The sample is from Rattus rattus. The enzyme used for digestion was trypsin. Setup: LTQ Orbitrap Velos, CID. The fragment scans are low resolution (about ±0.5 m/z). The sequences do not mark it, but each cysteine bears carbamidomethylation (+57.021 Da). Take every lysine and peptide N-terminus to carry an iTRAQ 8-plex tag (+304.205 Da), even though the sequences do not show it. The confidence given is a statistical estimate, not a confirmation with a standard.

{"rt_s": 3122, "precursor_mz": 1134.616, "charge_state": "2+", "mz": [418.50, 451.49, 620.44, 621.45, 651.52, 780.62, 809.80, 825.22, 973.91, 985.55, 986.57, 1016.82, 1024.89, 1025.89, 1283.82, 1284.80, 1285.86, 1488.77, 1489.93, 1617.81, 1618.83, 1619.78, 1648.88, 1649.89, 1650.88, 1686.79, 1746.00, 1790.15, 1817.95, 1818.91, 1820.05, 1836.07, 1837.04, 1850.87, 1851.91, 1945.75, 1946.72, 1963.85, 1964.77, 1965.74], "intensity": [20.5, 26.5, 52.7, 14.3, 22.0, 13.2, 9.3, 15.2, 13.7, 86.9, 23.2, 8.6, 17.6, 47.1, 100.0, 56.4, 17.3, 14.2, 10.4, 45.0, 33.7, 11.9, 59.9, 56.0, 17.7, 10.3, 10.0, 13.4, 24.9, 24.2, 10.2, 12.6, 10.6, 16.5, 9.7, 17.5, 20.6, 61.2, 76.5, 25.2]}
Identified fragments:
- y1 +K, 451.49
- y3 +SL, 651.52
- y4 +E, 780.62
- y8, 1283.82
- y11 +SYD, 1648.88
- y11++, 825.22
- y13 +SD, 1850.87
- b1 +L, 418.50
- b3 +SD, 620.44
- b6 +SYD, 985.55
- b10, 1488.77
- b11 +E, 1617.81
- b13 +SL, 1817.95
- y12-H2O, 1746.00
- b12-H2O, 1686.79
- b3 iso1, 621.45
- b6 iso1, 986.57
- y8 iso1, 1284.80
- b10 iso1, 1489.93
- b11 iso1, 1618.83
- y11 iso1, 1649.89
- b13 iso1, 1818.91
- y13 iso1, 1851.91
Match: LSDSYDRSFLESLK (strong, 90%)
Modifications: only the fixed ones | Formula: C87[13C]14H162N24[15N]2O32 | Monoisotopic mass: 2267.2259 Da | Intensity explained: 66% | Cleavages seen: 6 of 13 | Residues whose order the peaks leave open: S2-D3, S4-D6, R7-L10, S12-L13